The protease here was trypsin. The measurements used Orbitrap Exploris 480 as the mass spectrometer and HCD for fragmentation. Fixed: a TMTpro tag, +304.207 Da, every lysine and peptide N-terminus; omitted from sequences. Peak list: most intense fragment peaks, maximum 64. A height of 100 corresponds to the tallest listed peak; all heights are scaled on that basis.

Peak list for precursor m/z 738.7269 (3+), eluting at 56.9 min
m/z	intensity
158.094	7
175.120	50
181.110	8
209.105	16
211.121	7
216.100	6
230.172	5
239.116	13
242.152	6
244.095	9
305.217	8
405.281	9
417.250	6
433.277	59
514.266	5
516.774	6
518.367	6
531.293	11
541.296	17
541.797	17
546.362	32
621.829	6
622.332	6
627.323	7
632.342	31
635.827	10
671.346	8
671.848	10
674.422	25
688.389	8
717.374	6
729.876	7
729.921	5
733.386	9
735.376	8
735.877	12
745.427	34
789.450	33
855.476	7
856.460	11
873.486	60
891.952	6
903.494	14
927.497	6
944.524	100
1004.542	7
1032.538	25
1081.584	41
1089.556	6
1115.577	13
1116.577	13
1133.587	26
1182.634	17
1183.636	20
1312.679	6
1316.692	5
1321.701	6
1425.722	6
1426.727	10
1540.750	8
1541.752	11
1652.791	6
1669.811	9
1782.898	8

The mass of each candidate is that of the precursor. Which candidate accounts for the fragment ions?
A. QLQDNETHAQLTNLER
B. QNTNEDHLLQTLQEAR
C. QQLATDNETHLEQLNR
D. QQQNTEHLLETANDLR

Answer: A
b and y ions matched to peaks: 22 for A, 3 for B, 5 for C and 2 for D.

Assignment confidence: confident
Identified fragments: y1 at 175.120, y3 at 417.250, y4 at 531.293, y5 at 632.342, y6 at 745.427, y7 at 873.486, y8 at 944.524, y9 at 1081.584, y9++ at 541.296, y10 at 1182.634, y12 at 1425.722, y13 at 1540.750, b1 at 433.277, b2 at 546.362, b3 at 674.422, b4 at 789.450, b5 at 903.494, b6 at 1032.538, b7 at 1133.587, b8++ at 635.827, b9++ at 671.346, b10++ at 735.376, y1-NH3 at 158.094, y4-NH3 at 514.266, y7-H2O at 855.476, y7-NH3 at 856.460, y8-NH3 at 927.497, b7-H2O at 1115.577, a1 at 405.281, a2 at 518.367, a6 at 1004.542, internal HA-CO at 181.110, internal HA at 209.105, internal TH-CO at 211.121, internal TN at 216.100, internal TH at 239.116, internal LQ at 242.152, internal QD at 244.095, cleaved tag at 305.217, y9++ isotope at 541.797, b9++ isotope at 671.848, b10++ isotope at 735.877, b7-H2O isotope at 1116.577, y10 isotope at 1183.636, y12 isotope at 1426.727, y13 isotope at 1541.752